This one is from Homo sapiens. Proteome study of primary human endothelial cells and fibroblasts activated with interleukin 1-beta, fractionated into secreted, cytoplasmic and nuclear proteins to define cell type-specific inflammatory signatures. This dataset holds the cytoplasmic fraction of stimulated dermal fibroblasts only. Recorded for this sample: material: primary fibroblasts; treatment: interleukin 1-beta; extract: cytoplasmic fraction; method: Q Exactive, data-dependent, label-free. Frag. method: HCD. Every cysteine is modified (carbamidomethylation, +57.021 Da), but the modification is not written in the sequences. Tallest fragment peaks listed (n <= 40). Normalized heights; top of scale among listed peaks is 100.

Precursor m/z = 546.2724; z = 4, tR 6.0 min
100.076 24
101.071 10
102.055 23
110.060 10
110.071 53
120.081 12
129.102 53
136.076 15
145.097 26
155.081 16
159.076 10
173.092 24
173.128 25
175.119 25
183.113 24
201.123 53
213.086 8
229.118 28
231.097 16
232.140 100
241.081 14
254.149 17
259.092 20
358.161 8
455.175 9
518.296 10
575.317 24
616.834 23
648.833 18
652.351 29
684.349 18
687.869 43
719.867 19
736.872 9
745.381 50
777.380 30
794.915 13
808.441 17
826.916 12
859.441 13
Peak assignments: 175.119: y1, 232.140: y2, 808.441: y7, 518.296: y9 2+, 575.317: y10 2+, 648.833: y11 2+, 684.349: y12 2+, 719.867: y13 2+, 777.380: y14 2+, 826.916: y15 2+, 173.092: b2, 616.834: y11-CH4SO 2+, 652.351: y12-CH4SO 2+, 687.869: y13-CH4SO 2+, 745.381: y14-CH4SO 2+, 794.915: y15-CH4SO 2+, 155.081: b2-H2O, 254.149: b3-H2O, 145.097: a2, 173.128: int(TV-CO), 183.113: int(TV-H2O), 201.123: int(TV), 229.118: int(VE), 231.097: int(EE-CO), 241.081: int(EE-H2O), 259.092: int(EE), 358.161: int(VEE), 102.055: imm E, 110.071: imm H
Top candidate: ATVEEVDAAM[+15.9949]NARPHKVDGR [firm, 99%]
Elemental formula: C89H148N30O32S | Error: +0.4 ppm | Intensity explained: 82%